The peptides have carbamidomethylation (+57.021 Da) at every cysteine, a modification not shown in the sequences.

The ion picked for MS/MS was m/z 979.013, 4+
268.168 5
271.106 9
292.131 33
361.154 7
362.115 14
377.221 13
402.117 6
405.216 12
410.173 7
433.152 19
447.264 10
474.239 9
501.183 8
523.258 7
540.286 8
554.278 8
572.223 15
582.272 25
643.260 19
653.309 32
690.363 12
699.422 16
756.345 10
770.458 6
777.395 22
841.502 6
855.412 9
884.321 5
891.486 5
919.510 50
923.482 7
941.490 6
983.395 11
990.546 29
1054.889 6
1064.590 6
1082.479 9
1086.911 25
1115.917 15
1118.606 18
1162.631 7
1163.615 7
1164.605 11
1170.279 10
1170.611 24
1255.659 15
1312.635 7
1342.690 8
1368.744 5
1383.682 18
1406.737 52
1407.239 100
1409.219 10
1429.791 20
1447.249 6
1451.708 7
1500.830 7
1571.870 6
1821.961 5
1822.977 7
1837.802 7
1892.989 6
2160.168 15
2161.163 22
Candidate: YGALYSPGLVAHGAYGAHGILGQGAYLHQAPGVAISGYR 90%
PTMs: none
Molecular formula: C180H266N50O49
Monoisotopic mass: 3911.9860 Da
Explained intensity: 30%
Bonds covered: 12 of 38
Protein: Uncharacterized protein (8025896, B7P7W2)
Location: 334-372
Organism: Ixodes scapularis
Neutral mass: 3912.023 Da
Stretches of unproven order: Y1-A3, P7-H12, G13-H18, G19-L21, G22-Y26, P31-R39
Ions assigned: y9 = 919.510; b3 = 292.131; y10 = 990.546; y33+++ = 1086.911; y35+++ isotope = 1170.611; y11 = 1118.606; y12 = 1255.659; y34+++ = 1115.917; a4 = 377.221; b4 = 405.216; b21+++ = 690.363; y35+++ = 1170.279; y27++ = 1342.690; y21++ = 1064.590; int(PGL) = 268.168; y13 = 1368.744

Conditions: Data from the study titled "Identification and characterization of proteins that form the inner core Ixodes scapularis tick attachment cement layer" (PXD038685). Species listed for the study: Ixodes scapularis and Oryctolagus cuniculus. Recorded for this sample: extract: urea protein extract, trypsin digest. The sample was digested using trypsin. Recorded on Q Exactive HF.